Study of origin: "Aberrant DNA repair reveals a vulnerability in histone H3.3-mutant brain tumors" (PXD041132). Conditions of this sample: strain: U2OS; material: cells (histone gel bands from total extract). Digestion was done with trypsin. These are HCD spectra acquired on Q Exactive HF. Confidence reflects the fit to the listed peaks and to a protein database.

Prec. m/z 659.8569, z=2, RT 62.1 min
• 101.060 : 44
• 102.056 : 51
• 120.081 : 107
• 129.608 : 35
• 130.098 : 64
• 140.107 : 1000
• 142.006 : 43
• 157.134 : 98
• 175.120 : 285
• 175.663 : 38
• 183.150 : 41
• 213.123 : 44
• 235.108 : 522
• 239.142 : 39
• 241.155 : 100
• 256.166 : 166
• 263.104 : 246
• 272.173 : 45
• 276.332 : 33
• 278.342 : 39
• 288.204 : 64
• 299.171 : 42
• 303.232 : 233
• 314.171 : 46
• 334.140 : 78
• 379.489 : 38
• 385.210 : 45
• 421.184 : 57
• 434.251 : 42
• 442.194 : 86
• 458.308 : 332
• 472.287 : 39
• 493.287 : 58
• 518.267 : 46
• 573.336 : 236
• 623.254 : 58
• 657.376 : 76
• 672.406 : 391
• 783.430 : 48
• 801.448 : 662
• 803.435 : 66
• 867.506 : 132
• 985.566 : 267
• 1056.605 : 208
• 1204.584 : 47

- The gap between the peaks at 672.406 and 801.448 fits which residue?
  Measured gap 129.042 versus residue mass 129.043: a match to glutamate (E).

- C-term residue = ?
  That is arginine (R).

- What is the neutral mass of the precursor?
  1317.699 Da, where the mass equals 2 times (m/z − 1.00728).

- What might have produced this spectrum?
  DFAK[+56.0262]EVDGLLR (confidence 90%)

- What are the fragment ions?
  801.448: y7
235.108: a2
672.406: y6
458.308: y4
175.120: y1
985.566: y8
263.104: b2
573.336: y5
1056.605: y9
256.166: AK[+56.0262] internal
120.081: immonium F
334.140: b3
288.204: y2
493.287: y8^2
102.056: immonium E
783.430: y7-18
314.171: K[+56.0262]E internal
518.267: b4
385.210: AK[+56.0262]E internal

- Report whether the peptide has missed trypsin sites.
  No.

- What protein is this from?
  DnaJ homolog subfamily C member 10 (DNAJC10, Q8IXB1), residues 170 to 180.